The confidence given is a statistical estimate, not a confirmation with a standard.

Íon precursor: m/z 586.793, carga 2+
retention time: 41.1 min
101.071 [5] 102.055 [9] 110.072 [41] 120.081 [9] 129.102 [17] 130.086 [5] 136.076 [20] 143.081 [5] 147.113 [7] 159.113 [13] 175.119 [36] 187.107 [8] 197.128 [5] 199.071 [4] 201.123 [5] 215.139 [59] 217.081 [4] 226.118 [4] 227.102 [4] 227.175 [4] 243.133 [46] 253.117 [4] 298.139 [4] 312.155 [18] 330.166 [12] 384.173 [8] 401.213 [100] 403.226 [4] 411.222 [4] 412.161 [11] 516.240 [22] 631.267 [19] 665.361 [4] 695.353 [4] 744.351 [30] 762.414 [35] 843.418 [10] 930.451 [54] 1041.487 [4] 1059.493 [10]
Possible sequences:
* IESVLDDPER, near certain
Formula: C49H81N13O20
Intensity explained: 70%
Bond coverage: 8 of 9
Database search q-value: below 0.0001
Taxon: Drosophila melanogaster
Neutral mass: 1171.571 Da
Order not fixed by the main ion series: P8-E9
Marked peaks:
101.071 [5](?) 102.055 [9](immonium E) 110.072 [41](?) 120.081 [9](?) 129.102 [17](?) 130.086 [5](?) 136.076 [20](?) 143.081 [5](?) 147.113 [7](?) 159.113 [13](int SV-CO) 175.119 [36](y1) 187.107 [8](int SV) 197.128 [5](?) 199.071 [4](int ES-H2O) 201.123 [5](?) 215.139 [59](a2) 217.081 [4](int ES) 226.118 [4](?) 227.102 [4](int PE) 227.175 [4](?) 243.133 [46](b2) 253.117 [4](?) 298.139 [4](?) 312.155 [18](b3-H2O) 330.166 [12](b3) 384.173 [8](?) 401.213 [100](y3) 403.226 [4](?) 411.222 [4](b4-H2O) 412.161 [11](?) 516.240 [22](y4) 631.267 [19](y5) 665.361 [4](?) 695.353 [4](?) 744.351 [30](y6) 762.414 [35](?) 843.418 [10](y7) 930.451 [54](y8) 1041.487 [4](y9-H2O) 1059.493 [10](y9)

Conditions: Taxon: Drosophila melanogaster. The proteins had been digested by trypsin. Fragment spectra were generated by HCD and measured on Q Exactive.